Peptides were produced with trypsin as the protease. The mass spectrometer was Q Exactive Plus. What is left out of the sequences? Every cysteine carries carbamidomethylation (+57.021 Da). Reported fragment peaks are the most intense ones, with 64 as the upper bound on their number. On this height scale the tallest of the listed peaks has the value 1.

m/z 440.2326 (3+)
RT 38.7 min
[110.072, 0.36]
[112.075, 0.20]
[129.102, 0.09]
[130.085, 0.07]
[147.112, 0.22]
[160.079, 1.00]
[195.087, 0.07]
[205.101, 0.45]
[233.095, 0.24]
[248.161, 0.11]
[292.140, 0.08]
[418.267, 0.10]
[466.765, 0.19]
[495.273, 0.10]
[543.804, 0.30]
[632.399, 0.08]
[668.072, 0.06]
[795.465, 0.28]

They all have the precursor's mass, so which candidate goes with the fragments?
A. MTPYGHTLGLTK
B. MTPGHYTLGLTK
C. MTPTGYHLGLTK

Choose B, MTPGHYTLGLTK. b and y ions matched to peaks: 7 for A, 9 for B and 6 for C.

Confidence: very high, 99%
Fragment matches: {"110.07": "imm(H)", "129.10": "y1-H2O+", "130.09": "y1-NH3+", "147.11": "y1+", "195.09": "GH internal", "205.10": "a2+", "233.10": "b2+", "248.16": "y2+", "292.14": "PGH internal", "418.27": "y4+", "466.77": "y8++", "495.27": "y9++", "543.80": "y10++", "632.40": "y6+", "795.47": "y7+"}